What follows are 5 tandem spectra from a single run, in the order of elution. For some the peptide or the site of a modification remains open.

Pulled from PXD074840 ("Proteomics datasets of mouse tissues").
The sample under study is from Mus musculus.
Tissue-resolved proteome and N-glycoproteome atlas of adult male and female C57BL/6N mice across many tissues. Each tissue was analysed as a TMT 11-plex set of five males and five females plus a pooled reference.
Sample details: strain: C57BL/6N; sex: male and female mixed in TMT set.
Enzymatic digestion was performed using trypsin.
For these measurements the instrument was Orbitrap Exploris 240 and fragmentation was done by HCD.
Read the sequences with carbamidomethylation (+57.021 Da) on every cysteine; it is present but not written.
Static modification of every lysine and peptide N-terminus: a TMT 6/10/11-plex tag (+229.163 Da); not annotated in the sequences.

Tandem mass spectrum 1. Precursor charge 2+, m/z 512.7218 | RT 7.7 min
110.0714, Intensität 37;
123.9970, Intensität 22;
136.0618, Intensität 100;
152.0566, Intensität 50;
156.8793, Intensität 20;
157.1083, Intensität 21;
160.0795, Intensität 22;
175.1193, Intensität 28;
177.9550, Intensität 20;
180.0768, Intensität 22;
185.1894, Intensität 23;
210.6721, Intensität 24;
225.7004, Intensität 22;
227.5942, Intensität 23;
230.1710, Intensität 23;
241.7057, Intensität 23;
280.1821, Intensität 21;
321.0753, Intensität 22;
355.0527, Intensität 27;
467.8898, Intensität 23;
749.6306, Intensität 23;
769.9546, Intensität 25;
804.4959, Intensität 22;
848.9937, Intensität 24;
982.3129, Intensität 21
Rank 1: none found

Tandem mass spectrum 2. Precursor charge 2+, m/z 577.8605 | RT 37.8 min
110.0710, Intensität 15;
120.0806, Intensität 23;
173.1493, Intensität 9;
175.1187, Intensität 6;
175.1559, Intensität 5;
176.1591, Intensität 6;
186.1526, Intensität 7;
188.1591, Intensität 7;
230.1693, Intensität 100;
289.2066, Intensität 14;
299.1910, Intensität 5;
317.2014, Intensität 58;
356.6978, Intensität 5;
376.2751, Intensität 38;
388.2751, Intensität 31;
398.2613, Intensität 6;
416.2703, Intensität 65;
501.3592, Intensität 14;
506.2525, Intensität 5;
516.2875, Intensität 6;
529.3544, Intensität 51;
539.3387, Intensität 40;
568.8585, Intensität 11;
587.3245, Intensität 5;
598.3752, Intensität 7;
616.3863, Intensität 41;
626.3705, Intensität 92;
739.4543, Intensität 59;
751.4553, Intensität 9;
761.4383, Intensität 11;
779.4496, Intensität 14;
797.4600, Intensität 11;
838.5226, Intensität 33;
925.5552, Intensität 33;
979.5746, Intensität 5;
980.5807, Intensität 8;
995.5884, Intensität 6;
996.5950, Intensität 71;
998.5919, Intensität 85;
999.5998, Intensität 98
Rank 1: unknown

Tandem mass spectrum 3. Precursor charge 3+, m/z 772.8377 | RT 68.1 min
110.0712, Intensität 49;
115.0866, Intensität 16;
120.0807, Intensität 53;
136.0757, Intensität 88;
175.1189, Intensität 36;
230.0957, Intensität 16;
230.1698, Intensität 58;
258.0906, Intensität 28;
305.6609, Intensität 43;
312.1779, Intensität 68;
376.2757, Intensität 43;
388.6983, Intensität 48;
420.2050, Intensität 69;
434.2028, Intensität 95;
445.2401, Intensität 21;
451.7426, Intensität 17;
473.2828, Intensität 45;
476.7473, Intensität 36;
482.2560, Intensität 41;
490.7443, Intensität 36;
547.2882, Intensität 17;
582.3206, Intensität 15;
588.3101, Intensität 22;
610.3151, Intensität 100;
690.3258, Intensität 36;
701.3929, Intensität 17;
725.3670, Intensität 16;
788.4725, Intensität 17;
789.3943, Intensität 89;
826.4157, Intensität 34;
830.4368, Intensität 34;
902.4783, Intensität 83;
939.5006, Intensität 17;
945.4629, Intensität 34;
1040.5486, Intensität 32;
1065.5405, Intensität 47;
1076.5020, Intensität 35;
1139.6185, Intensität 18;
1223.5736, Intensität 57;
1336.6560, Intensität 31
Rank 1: no confident match

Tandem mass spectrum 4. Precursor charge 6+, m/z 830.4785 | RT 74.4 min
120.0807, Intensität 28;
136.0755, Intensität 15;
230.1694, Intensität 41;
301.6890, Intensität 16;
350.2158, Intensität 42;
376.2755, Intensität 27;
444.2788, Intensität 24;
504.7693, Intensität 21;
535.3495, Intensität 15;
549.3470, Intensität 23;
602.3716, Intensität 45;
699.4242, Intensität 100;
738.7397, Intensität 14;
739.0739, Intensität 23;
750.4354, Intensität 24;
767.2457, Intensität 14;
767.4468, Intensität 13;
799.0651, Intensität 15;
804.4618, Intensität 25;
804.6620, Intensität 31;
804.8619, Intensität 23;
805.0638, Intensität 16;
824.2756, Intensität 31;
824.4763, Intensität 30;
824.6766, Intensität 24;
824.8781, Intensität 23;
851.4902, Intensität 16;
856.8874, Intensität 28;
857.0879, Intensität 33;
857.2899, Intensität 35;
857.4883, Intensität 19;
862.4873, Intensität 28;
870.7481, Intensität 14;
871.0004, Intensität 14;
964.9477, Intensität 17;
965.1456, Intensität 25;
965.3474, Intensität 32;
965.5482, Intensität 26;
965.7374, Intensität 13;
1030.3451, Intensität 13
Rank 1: not identified

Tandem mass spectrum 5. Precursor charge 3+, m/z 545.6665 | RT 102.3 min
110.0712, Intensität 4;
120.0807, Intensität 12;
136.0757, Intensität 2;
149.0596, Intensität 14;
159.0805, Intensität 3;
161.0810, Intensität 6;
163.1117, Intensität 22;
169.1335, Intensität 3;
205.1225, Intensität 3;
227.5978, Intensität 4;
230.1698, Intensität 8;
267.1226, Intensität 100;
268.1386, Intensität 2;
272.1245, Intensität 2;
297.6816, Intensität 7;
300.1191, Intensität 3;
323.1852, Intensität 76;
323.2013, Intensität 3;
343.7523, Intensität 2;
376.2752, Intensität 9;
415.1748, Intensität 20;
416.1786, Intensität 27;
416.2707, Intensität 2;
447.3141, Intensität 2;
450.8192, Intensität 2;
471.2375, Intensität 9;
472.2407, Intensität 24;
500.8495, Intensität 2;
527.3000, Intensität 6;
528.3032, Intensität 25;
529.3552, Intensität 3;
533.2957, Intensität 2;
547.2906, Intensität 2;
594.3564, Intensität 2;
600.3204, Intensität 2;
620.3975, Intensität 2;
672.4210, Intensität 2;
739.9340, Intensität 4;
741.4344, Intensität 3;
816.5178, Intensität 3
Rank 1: no peptide assigned